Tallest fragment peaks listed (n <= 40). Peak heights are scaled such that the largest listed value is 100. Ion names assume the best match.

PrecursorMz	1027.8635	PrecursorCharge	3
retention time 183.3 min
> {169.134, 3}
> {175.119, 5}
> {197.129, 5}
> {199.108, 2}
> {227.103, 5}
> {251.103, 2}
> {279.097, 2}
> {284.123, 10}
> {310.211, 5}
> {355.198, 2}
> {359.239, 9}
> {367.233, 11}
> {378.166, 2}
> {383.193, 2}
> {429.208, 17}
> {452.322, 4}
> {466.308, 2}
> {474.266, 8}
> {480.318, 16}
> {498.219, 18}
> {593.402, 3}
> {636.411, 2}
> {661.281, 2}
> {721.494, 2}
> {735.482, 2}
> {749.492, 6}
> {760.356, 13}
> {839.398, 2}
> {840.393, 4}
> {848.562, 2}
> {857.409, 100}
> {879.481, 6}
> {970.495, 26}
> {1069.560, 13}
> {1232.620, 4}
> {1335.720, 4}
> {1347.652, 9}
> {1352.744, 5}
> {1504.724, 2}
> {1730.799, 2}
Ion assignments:
857.41  y8
970.50  y9
498.22  internal PEGVD
429.21  y8++
480.32  b5
1069.56  y10
760.36  y7
367.23  internal GIPV
284.12  internal PEG
359.24  y3
1347.65  y12
474.27  y4
749.49  b8
1352.74  b14
227.10  internal PE
175.12  y1
197.13  internal PV
310.21  internal IPV
1232.62  y11
1335.72  b14-NH3
452.32  a5
169.13  internal PV-CO
593.40  b6
848.56  b9
839.40  y8-H2O
199.11  internal PE-CO
661.28  internal PEGVDY
279.10  internal DY
721.49  a8
378.17  internal VDY
383.19  internal PEGV
251.10  internal DY-CO
Sequence: LGIPVIGVVDTNSSPEGVDYVIPGNDDAIR, probability 90%
Molecular formula: C135H217N35O47 | Intensity explained: 93% | Cleavages seen: 14 of 29 | Taxon: Pseudomonas aeruginosa | Measured neutral mass: 3080.569 Da | Order not shown by the fragments: L1-V5, G7-V8, D10-S14, P15-V18, G24-D26, A28-I29

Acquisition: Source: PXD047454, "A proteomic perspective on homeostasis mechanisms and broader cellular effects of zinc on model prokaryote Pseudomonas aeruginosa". Source species: Pseudomonas aeruginosa PAO1. Cleaved with trypsin. Recorded on Q Exactive.